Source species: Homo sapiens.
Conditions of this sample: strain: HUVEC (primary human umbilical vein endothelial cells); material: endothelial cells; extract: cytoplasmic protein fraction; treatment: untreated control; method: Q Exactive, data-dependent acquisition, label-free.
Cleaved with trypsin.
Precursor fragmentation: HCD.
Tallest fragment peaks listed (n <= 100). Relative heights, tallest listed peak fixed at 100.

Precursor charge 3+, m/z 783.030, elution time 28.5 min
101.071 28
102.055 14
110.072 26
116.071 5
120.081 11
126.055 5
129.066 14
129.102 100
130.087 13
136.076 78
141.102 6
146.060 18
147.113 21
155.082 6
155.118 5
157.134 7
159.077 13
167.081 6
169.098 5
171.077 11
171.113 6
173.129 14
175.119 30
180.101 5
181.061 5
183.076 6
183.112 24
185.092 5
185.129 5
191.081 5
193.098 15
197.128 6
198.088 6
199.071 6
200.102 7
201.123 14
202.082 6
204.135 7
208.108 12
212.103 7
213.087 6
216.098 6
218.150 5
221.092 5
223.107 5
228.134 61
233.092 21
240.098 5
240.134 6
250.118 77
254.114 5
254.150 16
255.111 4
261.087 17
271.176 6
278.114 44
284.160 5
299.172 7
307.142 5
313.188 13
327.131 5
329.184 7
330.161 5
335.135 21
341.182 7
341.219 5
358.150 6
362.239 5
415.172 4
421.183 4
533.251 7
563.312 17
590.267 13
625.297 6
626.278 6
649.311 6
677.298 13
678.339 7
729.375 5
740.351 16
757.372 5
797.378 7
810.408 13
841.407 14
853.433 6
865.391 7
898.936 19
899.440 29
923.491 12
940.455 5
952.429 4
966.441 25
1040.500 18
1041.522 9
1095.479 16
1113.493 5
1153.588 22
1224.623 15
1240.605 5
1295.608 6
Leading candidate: NYGSQ(deam)PPSSSTSLAQYDSNSKK
Certainty: 55%
Lower-ranked matches: NYGSQPPSSSTSLAQYDSNSKK with an M+1 precursor (40%)
The extra dalton could be deamidation or an isotope peak.
From protein: Cytoplasmic tyrosine-protein kinase BMX (BMX, P51813)
Protein's organism: Homo sapiens
Labelled peaks under the best match: {"147.113": "y1", "362.239": "y3", "563.312": "y5", "678.339": "y6", "841.407": "y7", "1040.500": "y9", "1153.588": "y10", "1240.605": "y11", "898.936": "y17++", "278.114": "b2", "335.135": "b3", "129.102": "y1-H2O", "130.087": "y1-NH3", "952.429": "y8-NH3", "261.087": "b2-NH3", "250.118": "a2", "307.142": "a3", "313.188": "int. LAQ", "101.071": "imm Q", "136.076": "imm Y", "899.440": "y17++ M+1"}